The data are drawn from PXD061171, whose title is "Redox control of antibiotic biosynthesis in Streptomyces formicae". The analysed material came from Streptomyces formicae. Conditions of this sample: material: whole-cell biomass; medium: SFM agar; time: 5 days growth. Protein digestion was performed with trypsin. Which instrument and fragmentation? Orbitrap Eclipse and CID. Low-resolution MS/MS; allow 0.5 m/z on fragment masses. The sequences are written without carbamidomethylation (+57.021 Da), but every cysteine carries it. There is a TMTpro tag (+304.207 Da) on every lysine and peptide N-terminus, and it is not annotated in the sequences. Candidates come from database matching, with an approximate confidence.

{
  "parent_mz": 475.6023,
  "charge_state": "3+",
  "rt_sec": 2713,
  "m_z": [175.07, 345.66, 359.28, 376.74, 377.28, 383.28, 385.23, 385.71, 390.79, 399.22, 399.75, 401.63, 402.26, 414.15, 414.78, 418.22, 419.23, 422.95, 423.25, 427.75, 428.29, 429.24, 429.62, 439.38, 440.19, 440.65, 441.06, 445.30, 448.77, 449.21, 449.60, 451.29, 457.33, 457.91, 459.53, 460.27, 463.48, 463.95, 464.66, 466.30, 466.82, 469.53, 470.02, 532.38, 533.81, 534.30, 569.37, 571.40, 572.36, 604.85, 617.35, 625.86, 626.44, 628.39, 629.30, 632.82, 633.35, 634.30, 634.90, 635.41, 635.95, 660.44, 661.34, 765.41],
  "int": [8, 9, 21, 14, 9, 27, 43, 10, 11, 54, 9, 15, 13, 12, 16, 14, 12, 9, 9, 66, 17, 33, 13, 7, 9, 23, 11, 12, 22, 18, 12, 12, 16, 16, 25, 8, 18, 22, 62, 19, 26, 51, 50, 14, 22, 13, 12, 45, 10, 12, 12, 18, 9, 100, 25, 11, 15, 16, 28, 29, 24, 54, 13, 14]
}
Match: LNQHGPDAIR [high, 99%]
Chemical formula: C55[13C]7H102N18[15N]2O18; Matched intensity: 41%; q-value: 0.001; From protein: methylmalonate-semialdehyde dehydrogenase (CoA acylating) (KY5_7614, A0A291QM61); Residues: 462-471; Neutral mass: 1423.785 Da; Order not shown by the fragments: P6-D7
Identified fragments:
  175.07 y1
  359.28 y3
  383.28 y7 2+
  399.22 b4 2+
  418.22 b1
  427.75 b5 2+
  470.02 prec-H2O 3+
  532.38 b2
  533.81 b7 2+
  569.37 b8 2+
  571.40 y5
  572.36 y5 13C
  625.86 b9 2+
  628.39 y6
  629.30 y6 13C
  660.44 b3
  661.34 b3 13C
  765.41 y7